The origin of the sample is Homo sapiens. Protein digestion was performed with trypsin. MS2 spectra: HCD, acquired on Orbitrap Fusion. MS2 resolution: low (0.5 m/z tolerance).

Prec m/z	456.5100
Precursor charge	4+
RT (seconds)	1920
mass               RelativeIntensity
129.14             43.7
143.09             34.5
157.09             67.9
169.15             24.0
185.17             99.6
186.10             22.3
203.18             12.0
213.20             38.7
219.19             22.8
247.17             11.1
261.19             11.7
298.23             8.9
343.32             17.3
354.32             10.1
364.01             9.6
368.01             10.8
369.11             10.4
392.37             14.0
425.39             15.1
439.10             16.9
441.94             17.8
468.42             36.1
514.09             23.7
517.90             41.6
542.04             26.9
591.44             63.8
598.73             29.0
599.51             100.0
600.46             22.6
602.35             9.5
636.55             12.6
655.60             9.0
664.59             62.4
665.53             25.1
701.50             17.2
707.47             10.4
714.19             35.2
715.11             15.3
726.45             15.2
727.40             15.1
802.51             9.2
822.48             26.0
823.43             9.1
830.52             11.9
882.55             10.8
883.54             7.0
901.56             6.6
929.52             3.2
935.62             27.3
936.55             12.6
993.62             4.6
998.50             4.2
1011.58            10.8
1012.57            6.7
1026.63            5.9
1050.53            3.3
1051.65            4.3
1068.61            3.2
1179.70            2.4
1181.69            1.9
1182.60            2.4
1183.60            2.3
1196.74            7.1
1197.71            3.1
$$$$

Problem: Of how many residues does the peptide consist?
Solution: Peptide length = 18 residues.

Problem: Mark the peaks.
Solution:
m/z 261.19: y2
m/z 726.45: y7
m/z 364.01: y7 2+
m/z 882.55: y9
m/z 441.94: y9 2+
m/z 1011.58: y10
m/z 1196.74: y12
m/z 598.73: y12 2+
m/z 664.59: y13 2+
m/z 714.19: y14 2+
m/z 185.17: b2
m/z 998.50: b10
m/z 129.14: y1-H2O
m/z 993.62: y10-H2O
m/z 1179.70: y12-NH3
m/z 157.09: a2
m/z 883.54: y9 M+1
m/z 1012.57: y10 M+1
m/z 1197.71: y12 M+1

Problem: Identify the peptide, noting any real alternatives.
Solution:
1. ALVIVMGKEGVHGGTLNK, probability 0.99

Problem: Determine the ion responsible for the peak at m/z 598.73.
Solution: The ion y12 2+ accounts for m/z 598.73: the last 12 residues (GKEGVHGGTLNK), charge 2+.

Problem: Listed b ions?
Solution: b2 and b10.

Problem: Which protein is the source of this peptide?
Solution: Isoform IIb of Profilin-2 (PFN2, P35080-2), residues 109 to 126.

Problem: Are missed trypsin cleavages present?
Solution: missed=1; after K8.